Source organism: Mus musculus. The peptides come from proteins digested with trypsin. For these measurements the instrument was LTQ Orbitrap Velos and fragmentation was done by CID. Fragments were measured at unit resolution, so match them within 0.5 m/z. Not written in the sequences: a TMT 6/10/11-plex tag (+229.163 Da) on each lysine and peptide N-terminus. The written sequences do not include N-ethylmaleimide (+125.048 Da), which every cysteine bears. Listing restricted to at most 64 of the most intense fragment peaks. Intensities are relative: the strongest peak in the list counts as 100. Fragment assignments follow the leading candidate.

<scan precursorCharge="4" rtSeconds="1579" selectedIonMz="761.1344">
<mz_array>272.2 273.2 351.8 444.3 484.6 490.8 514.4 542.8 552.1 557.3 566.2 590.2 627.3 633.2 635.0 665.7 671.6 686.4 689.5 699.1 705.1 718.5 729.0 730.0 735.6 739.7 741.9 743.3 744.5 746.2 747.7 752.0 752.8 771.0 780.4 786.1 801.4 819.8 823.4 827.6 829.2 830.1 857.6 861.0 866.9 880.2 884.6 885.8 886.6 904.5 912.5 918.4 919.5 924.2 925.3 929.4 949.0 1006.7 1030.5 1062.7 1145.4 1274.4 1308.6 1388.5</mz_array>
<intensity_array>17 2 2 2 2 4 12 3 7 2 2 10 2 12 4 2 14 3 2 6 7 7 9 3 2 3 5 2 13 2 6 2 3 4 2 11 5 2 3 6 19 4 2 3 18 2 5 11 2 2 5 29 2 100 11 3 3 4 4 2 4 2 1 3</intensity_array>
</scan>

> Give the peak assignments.
y2 +PR 272.2, y4 +GD 444.3, y5 +L 557.3, y6 +E 686.4, y7 +D 801.4, y8 +Q 929.4, y9 +T 1030.5, y10 +D 1145.4, y12 +NE 1388.5, b2++ +KD 351.8, b7++ 635.0, b10++ +SNA 771.0, b11++ +L 827.6, b12+++ +N 590.2, b13++ +E 949.0, b13+++ 633.2, b14++ +D 1006.7, b14+++ 671.6, b17+++ +TQD 786.1, b18+++ +E 829.2, b19+++ +L 866.9, b20+++ +G 885.8, b21+++ +D 924.2

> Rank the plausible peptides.
1. KDAQMVHSNALNEDTQDELGDPR [high, 99%]

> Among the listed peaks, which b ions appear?
b2, b7, b10, b11, b12, b13, b14, b17, b18, b19, b20 and b21.

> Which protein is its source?
Alpha-2-macroglobulin receptor-associated protein (Lrpap1, P55302), residues 131 to 153.

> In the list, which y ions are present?
y2, y4, y5, y6, y7, y8, y9, y10 and y12.